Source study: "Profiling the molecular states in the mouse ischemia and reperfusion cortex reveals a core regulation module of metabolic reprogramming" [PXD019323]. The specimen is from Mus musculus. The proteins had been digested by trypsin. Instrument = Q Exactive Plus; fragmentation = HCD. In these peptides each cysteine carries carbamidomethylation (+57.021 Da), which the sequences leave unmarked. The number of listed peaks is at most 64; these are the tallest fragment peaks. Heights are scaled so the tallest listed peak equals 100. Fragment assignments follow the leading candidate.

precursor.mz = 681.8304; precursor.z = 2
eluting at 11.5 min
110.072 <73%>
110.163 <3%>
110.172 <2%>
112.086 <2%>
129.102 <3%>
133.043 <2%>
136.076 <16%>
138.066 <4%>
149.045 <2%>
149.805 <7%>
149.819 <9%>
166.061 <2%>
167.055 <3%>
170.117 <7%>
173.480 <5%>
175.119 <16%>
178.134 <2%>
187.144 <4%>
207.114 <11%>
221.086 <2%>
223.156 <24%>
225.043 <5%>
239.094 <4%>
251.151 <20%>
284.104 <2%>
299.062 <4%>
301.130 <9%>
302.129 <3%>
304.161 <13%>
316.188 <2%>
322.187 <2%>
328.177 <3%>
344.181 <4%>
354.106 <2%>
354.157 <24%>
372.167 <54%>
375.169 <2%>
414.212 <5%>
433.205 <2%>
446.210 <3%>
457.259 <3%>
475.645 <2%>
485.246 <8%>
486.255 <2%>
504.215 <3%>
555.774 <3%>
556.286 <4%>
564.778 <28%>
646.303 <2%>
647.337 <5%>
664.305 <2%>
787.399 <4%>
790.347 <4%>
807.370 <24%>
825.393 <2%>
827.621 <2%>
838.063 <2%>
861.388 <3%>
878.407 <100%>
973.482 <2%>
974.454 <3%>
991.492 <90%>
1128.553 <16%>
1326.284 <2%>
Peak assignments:
175.119	y1
304.161	y2
433.205	y3
647.337	y4
807.370	y5
878.407	y6
991.492	y7
1128.553	y8
564.778	y8++
646.303	y9++
372.167	b3
485.246	b4
556.286	b5
790.347	y5-NH3
861.388	y6-NH3
973.482	y7-H2O
974.454	y7-NH3
555.774	y8-H2O++
354.157	b3-H2O
207.114	a2
457.259	a4
223.156	internal HL-CO
251.151	internal HL
301.130	internal YH
316.188	internal K(hib)E-CO
322.187	internal HLA
344.181	internal K(hib)E
375.169	internal CK(hib)
414.212	internal YHL
446.210	internal ACK(hib)
504.215	internal CK(hib)E
110.072	H immonium
112.086	R-NH3 immonium
133.043	C(cam) immonium
136.076	Y immonium
Sequences that fit:
1. AYHLACK(hib)EER (confidence 90%)
PTMs: hydroxyisobutyrylation on K7
Elemental formula: C58H91N17O19S
Theoretical neutral mass: 1361.6398 Da
Bonds covered: 9 of 9
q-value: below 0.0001
Precursor neutral mass: 1361.646 Da
Residues whose order the peaks leave open: none